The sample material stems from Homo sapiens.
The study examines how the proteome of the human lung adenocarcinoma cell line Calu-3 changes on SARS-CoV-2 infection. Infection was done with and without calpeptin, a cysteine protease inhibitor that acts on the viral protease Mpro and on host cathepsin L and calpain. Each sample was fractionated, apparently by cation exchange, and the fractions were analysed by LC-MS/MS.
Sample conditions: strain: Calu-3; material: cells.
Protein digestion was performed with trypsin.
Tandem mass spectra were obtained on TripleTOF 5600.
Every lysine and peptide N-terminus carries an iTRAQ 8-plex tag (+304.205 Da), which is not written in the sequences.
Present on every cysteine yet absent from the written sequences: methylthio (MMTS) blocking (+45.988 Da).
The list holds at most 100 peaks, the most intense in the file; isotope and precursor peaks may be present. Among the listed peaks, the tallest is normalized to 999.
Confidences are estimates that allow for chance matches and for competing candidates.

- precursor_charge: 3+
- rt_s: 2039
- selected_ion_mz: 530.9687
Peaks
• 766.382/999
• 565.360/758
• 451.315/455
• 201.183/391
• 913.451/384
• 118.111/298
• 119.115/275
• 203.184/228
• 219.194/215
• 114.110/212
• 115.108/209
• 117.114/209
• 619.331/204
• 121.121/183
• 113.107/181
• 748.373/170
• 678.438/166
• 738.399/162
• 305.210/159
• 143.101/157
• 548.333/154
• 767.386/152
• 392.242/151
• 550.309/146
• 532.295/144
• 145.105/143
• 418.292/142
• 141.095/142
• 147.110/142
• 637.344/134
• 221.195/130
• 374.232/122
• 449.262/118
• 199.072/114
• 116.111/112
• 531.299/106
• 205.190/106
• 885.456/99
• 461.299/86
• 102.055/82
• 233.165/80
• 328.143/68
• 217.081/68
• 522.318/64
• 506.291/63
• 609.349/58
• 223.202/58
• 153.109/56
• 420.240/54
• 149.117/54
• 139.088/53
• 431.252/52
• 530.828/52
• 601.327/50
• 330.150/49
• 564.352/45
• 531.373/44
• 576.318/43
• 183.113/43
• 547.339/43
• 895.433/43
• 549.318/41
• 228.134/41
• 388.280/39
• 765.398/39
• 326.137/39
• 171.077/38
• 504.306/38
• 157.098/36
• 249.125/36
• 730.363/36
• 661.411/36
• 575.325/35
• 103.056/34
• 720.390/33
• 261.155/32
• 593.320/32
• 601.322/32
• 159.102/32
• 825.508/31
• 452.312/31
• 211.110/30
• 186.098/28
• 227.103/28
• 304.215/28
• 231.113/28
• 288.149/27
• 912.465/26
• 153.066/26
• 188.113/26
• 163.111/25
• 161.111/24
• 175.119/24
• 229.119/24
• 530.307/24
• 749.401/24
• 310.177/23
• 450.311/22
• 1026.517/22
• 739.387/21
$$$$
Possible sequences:
  SGTSEFLNK: near certain, 99%
Mods: only the fixed ones
Elemental formula: C56[13C]14H115N17[15N]2O22
Precursor error: -2.0 ppm
Matched intensity: 59%
Backbone bonds with an ion: 8 of 8
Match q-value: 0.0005
Source protein: Endoplasmin (HSP90B1, P14625)
Organism: Homo sapiens
Order not shown by the fragments: none
Interpreted peaks:
ion	m/z
Imm-E	102.06
reporter ion	113.11
reporter ion	114.11
reporter ion	115.11
reporter ion	116.11
reporter ion	117.11
reporter ion	118.11
reporter ion	119.12
reporter ion	121.12
SE internal	217.08
LN internal	228.13
whole tag	305.21
b1	392.24
b2-H2O	431.25
b2	449.26
y1	451.32
a3	522.32
y2-NH3	548.33
b3	550.31
y2	565.36
a4	609.35
b4-H2O	619.33
b4	637.34
y3-NH3	661.41
y3	678.44
b5-H2O	748.37
b5	766.38
b5+i	767.39
y4	825.51
a6	885.46
b6-H2O	895.43
b6	913.45